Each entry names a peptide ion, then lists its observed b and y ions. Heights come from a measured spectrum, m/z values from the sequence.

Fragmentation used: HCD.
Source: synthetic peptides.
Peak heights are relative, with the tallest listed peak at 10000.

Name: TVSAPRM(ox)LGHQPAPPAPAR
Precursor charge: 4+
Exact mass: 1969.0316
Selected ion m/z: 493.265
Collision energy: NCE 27
175.119=873 "y_1"
201.123=6465 "b_2"
256.153=764 "y_5^2"
304.679=6670 "y_6^2"
343.209=1998 "y_3"
388.724=1102 "y_8^2"
414.246=432 "y_4"
454.903=605 "b_13^3"
456.245=351 "b_5"
487.254=1149 "b_14^3"
511.299=4922 "y_5"
533.777=437 "b_10^2"
537.956=437 "y_15^3"
549.794=711 "y_11^2"
561.635=359 "y_16^3"
590.646=10000 "y_17^3"
597.806=2654 "b_11^2"
608.352=9736 "y_6"
623.669=620 "y_18^3"
646.332=575 "b_12^2"
679.389=781 "y_7"
681.851=5112 "b_13^2"
776.441=7471 "y_8"
814.422=400 "b_16^2"

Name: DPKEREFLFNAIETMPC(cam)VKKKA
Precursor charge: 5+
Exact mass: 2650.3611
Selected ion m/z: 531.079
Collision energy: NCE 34
213.087=2500 "b_2"
218.150=2245 "y_2"
341.182=90 "b_3"
346.245=903 "y_3"
367.223=434 "y_6^2"
388.201=299 "b_9^3"
415.749=10000 "y_7^2"
435.574=217 "y_11^3"
451.722=336 "b_7^2"
474.340=812 "y_4"
481.270=2024 "y_8^2"
508.264=3274 "b_8^2"
531.794=4272 "y_9^2"
564.286=377 "b_14^3"
573.408=514 "y_5"
581.798=6470 "b_9^2"
596.315=6914 "y_10^2"
638.820=4639 "b_10^2"
652.857=953 "y_11^2"
674.338=4524 "b_11^2"
688.375=315 "y_12^2"
733.439=436 "y_6"
745.397=209 "y_13^2"
830.492=4160 "y_7"
902.437=186 "b_7"
961.532=370 "y_8"
1015.521=332 "b_8"
1162.589=223 "b_9"

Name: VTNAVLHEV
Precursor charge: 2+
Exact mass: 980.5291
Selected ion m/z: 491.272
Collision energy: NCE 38
118.086=10000 "y_1"
201.123=6841 "b_2"
315.166=1555 "b_3"
384.188=8218 "y_3"
386.203=1472 "b_4"
497.272=2612 "y_4"
596.340=827 "y_5"
667.377=1079 "y_6"
781.420=1576 "y_7"
882.468=764 "y_8"

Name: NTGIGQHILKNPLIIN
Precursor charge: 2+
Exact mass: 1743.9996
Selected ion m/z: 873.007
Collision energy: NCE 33
133.061=7559 "y_1"
216.098=8936 "b_2"
246.145=5850 "y_2"
273.119=6157 "b_3"
569.366=4092 "y_5"
588.828=6694 "b_11^2"
637.354=10000 "b_12^2"
693.896=9414 "b_13^2"
708.342=7559 "b_7"
750.438=6914 "b_14^2"
821.426=6670 "b_8"
934.510=5649 "b_9"
1062.605=2374 "b_10"
1176.648=5186 "b_11"